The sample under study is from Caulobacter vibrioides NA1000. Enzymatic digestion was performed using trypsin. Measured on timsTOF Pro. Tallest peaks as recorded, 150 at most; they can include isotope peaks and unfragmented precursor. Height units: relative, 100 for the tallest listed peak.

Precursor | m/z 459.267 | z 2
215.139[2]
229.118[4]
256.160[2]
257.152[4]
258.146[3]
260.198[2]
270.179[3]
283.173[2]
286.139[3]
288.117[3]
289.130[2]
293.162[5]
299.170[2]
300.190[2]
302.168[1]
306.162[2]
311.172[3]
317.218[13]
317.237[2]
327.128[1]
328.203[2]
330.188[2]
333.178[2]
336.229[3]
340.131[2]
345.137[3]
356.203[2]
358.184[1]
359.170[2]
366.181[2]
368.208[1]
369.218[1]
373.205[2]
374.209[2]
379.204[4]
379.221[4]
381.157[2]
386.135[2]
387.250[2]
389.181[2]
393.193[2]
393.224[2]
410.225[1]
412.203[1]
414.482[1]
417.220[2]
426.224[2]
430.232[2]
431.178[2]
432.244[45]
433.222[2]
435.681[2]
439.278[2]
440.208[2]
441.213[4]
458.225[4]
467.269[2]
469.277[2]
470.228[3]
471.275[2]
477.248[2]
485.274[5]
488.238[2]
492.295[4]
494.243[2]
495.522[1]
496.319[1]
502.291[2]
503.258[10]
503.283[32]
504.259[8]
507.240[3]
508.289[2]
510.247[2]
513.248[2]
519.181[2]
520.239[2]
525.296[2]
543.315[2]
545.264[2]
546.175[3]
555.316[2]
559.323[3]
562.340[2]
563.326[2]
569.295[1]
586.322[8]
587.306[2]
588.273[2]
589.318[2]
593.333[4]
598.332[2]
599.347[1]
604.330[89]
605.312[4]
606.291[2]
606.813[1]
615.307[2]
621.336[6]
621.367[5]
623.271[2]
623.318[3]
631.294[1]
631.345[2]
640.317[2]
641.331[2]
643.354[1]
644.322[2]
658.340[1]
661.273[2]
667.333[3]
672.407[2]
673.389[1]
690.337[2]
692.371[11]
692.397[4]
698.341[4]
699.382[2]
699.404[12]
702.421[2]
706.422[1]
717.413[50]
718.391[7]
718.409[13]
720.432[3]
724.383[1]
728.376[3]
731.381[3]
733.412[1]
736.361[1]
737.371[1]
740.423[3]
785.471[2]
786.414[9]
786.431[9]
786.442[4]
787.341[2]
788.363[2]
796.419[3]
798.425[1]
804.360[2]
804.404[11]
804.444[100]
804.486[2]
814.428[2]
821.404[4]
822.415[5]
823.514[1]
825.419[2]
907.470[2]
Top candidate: ISLTAN(+0.98)GLK [0.99]
PTMs: deamidation on N6; Chemical formula: C40H72N10O14; Protein: 3-phosphoshikimate 1-carboxyvinyltransferase (aroA, B8H6A8); Neutral mass: 916.519 Da; Residues whose order the peaks leave open: L8-K9
Explained peaks: y8 = 804.444, y6 = 604.330, y7 = 717.413, y4 = 432.244, y5 = 503.283, y3 = 317.218, y7-H2O = 699.404, y8-H2O = 786.431, y6-H2O = 586.322, int(N(+0.98)GL) = 286.139, int(TAN(+0.98)) = 288.117, y6-NH3 = 587.306, y3-NH3 = 300.190, int(SLTA) = 373.205, int(LT) = 215.139, y2 = 260.198, b7 = 658.340, int(SLT) = 302.168